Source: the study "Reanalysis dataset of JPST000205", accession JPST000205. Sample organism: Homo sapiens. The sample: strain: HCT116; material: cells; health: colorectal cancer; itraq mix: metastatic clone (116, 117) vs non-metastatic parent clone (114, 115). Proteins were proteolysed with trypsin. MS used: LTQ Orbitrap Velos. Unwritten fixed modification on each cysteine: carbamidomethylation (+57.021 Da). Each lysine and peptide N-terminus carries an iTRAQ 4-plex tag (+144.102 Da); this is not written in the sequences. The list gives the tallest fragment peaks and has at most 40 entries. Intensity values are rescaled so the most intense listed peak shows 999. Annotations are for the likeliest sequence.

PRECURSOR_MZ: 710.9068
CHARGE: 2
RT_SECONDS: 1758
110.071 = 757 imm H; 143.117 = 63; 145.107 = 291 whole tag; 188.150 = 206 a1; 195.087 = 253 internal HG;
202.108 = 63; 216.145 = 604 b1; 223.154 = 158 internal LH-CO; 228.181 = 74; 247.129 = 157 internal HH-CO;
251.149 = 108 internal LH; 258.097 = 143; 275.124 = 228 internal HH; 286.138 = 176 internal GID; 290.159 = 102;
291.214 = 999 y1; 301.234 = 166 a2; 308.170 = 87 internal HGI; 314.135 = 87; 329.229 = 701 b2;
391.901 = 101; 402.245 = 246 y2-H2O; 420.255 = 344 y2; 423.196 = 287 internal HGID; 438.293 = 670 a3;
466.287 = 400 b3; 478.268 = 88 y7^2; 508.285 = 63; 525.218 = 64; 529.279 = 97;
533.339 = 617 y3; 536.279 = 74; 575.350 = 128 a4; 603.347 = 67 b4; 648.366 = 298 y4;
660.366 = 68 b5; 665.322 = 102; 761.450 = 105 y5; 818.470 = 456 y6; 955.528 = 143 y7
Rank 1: ALHHGIDLEK, 99%
Modifications: only the fixed ones
Molecular formula: C58[13C]6H105N17[15N]2O17
Calculated mass: 1419.8078 Da
Precursor error: -6.1 ppm
Bonds covered: 9 of 9
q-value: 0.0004
Protein: Aspartate--tRNA ligase, cytoplasmic (DARS1, P14868)
Position in protein: 442-451
Protein's organism: Homo sapiens
Measured neutral mass: 1419.799 Da